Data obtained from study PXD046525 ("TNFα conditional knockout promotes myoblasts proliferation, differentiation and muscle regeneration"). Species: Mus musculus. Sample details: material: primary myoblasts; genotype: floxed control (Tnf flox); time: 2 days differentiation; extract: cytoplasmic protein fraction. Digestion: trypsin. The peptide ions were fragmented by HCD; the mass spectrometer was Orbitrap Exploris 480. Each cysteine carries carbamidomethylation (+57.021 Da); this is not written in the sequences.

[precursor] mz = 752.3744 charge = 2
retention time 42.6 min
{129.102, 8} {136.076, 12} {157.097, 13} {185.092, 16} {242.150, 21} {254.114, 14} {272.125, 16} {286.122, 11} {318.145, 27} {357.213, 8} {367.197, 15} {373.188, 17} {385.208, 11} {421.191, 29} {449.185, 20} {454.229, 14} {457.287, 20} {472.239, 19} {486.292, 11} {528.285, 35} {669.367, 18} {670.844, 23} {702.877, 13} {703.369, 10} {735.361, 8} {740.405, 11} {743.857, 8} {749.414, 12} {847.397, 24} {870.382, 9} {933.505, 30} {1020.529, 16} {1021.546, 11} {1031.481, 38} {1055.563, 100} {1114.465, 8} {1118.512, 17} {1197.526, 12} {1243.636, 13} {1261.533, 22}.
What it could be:
#1 YPGMPAFAPDKPGR, confident
Modifications: none
Formula: C69H102N18O18S
Monoisotopic mass: 1502.7340 Da
Error: +0.2 ppm
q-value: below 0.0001
Taxon: Mus musculus
Interpreted peaks: 457.29 (y4) | 669.37 (y6) | 740.41 (y7) | 1055.56 (y10) | 528.29 (y10 2+) | 670.84 (y13 2+) | 318.15 (b3) | 449.19 (b4) | 421.19 (a4) | 743.86 (prec-NH3 2+) | 286.12 (int(PGM)) | 136.08 (immonium Y)